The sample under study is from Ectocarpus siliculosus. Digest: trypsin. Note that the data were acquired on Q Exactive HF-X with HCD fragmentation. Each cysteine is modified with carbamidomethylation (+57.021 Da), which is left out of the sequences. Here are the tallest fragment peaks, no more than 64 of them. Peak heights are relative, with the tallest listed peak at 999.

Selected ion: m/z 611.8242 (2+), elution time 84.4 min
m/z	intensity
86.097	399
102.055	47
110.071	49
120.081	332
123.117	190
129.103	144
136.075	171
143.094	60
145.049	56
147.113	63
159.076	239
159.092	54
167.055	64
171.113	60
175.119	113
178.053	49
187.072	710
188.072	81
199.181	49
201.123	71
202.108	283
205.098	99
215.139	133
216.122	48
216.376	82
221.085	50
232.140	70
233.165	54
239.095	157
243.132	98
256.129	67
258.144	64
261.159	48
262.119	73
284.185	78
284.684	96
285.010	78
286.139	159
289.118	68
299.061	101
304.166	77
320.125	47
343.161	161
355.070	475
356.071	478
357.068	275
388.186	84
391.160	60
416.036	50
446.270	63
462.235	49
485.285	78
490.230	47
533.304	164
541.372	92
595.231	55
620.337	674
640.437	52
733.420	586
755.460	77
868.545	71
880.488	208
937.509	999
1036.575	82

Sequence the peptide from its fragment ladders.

From precursor m/z 611.8242 and charge 2+, the neutral mass comes to 1221.634 Da.

Here is the y series, read from the C-terminus and starting from water plus a proton (19.018):
y1 175.119: +156.101 = R
y2 232.140: +57.021 = G
y4 446.270: +214.130 = a mass that would fit L/I + T
y5 533.304: +87.034 = S
y6 620.337: +87.033 = S
y7 733.420: +113.083 = L/I
y8 880.488: +147.068 = F
y9 937.509: +57.021 = G
y10 1036.575: +99.066 = V
Final y -> MH+: 186.07 = a mass that would fit W, or A + D, or E + G

b-ion ladder, read starting at the N-terminus, from a single proton (1.007):
b? 187.072: +186.065 = a mass that would fit W, or A + D, or E + G
b? 286.139: +99.067 = V
b? 343.161: +57.022 = G
b? 490.230: +147.069 = F

The steps fix <gap 186.065>VGFLSS<gap 214.130>GR, where a mass stands for residues that they leave open. Leu and Ile weigh the same, so both are written L.

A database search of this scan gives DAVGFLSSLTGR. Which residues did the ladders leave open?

DA accounts for the 186.065 gap (calc. 186.064).
LT accounts for the 214.130 gap (calc. 214.132).
Whole peptide: calculated 1221.635 Da, measured 1221.634.

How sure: 99%
Identified fragments: y1 = 175.12, y2 = 232.14, y4 = 446.27, y5 = 533.30, y6 = 620.34, y7 = 733.42, y8 = 880.49, y9 = 937.51, y10 = 1036.58, b2 = 187.07, b3 = 286.14, b4 = 343.16, b5 = 490.23, a2 = 159.08, a3 = 258.14, a5 = 462.24, int(AV) = 171.11, int(LS) = 201.12, int(GF) = 205.10, int(LT) = 215.14, int(FL-28) = 233.17, int(FL) = 261.16, int(VGF) = 304.17, Imm-L/I = 86.10, Imm-F = 120.08